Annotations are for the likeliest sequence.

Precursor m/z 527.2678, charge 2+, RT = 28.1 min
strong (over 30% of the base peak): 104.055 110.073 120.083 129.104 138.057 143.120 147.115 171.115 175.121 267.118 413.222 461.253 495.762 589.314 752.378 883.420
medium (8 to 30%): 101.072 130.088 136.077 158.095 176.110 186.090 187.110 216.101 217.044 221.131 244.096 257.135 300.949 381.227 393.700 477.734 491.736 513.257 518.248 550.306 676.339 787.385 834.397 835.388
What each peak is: y1 = 175.121, y4 = 461.253, y5 = 589.314, y6 = 752.378, y7 = 883.420, b2 = 171.115, y1-NH3 = 158.095, a2 = 143.120, int. QG = 186.090, immonium Q = 101.072, immonium M = 104.055, immonium Y = 136.077
Rank 1: AVMYQGQTR
Confidence: 0.99
Precursor mass error: +13.0 ppm; Intensity explained: 44%; Backbone bonds with an ion: 5 of 8; Neutral mass: 1052.521 Da; Residues whose order the peaks leave open: A1-V2, G6-T8

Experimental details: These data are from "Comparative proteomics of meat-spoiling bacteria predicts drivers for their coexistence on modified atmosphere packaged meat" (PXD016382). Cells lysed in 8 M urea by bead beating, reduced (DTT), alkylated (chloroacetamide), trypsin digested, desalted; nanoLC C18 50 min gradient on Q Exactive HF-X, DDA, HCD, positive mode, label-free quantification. Sample conditions: material: bacterial cells; medium: meat simulation medium; time: exponential growth phase. enzyme=trypsin. These are HCD spectra acquired on Q Exactive HF-X.